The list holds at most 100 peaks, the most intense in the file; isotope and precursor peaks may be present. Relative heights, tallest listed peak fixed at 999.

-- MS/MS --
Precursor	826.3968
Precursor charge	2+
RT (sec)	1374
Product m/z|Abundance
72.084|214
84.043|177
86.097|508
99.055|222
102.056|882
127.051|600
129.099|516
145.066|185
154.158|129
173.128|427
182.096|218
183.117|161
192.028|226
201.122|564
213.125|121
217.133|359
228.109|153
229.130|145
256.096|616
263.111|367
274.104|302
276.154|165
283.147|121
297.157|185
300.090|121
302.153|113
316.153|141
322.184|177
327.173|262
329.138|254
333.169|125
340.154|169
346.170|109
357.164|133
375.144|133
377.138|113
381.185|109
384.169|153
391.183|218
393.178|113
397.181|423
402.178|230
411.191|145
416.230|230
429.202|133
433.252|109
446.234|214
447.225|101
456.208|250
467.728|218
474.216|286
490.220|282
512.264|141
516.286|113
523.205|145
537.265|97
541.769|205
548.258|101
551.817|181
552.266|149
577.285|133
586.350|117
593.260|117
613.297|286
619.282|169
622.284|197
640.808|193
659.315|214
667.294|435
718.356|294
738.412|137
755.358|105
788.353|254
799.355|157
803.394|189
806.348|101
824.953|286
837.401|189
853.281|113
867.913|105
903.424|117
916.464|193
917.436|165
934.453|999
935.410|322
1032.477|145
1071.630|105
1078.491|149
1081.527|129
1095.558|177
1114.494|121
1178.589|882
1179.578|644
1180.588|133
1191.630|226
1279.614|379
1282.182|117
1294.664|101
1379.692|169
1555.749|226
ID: GSEVTPFPGIEFDEK
Match confidence: 99%
Not ruled out: n/a
PTMs: none
Elemental formula: C75H110N16O26
Calculated monoisotopic mass: 1650.7777 Da
Precursor error: +0.8 ppm
Bonds covered: 10 of 14
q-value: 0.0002
Peptide ends: one end was not made by the enzyme
Peak assignments: 84.043 = imm. E-H2O; 86.097 = imm. L/I; 102.056 = imm. E; 127.051 = b2-H2O; 129.099 = y1-H2O; 145.066 = b2; 256.096 = b3-H2O; 274.104 = b3; 276.154 = y2; 302.153 = internal FPG; 316.153 = internal SEV; 391.183 = y3; 447.225 = internal GIEF; 456.208 = b5-H2O; 467.728 = y8 2+; 474.216 = b5; 659.315 = internal PGIEFD; 667.294 = y5; 718.356 = b7; 837.401 = y7; 916.464 = y8-H2O; 917.436 = y8-NH3; 934.453 = y8; 1081.527 = y9; 1178.589 = y10; 1179.578 = y10 isotope; 1180.588 = y10 2nd isotope; 1279.614 = y11

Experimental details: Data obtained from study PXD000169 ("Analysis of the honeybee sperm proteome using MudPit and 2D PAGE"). The sample was obtained from Apis mellifera. The study catalogues the proteins of honeybee sperm. Sperm was separated from seminal fluid of pooled ejaculates from sexually mature males and analysed by 2D PAGE with LC-MS of spots and by gel-free MudPIT. Recorded for this sample: material: sperm; time: adult male, 2-3 weeks after emergence; method: MudPIT, strong cation exchange then C18, Agilent QTOF. Digested with trypsin.